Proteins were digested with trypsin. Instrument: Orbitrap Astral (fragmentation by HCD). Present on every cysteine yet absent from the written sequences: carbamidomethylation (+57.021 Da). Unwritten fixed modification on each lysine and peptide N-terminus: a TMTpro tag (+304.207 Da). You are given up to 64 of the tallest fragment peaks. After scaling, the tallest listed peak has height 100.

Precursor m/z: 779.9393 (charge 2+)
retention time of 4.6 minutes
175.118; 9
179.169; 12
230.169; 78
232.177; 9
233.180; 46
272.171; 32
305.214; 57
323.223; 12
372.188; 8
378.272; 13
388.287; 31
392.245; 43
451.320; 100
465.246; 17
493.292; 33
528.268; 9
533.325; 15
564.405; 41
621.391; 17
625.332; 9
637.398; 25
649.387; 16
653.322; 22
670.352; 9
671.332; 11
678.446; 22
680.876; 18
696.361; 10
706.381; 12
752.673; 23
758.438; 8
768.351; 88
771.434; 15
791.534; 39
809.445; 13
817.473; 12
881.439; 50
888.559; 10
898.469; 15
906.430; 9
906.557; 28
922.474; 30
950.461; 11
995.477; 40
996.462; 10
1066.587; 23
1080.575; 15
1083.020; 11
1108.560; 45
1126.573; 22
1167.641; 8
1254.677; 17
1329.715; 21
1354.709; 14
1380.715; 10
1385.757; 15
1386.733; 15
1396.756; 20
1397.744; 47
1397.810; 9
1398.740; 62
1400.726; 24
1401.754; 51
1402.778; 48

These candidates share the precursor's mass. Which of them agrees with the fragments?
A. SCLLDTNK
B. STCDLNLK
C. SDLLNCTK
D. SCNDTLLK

Option B, STCDLNLK.

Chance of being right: 99%
Interpreted peaks: 305.214 -> cleaved tag, 392.245 -> b1, 451.320 -> y1, 493.292 -> b2, 564.405 -> y2, 625.332 -> a3, 653.322 -> b3, 678.446 -> y3, 768.351 -> b4, 771.434 -> precursor-NH3++, 791.534 -> y4, 881.439 -> b5, 906.557 -> y5, 995.477 -> b6, 1066.587 -> y6, 1108.560 -> b7, 1167.641 -> y7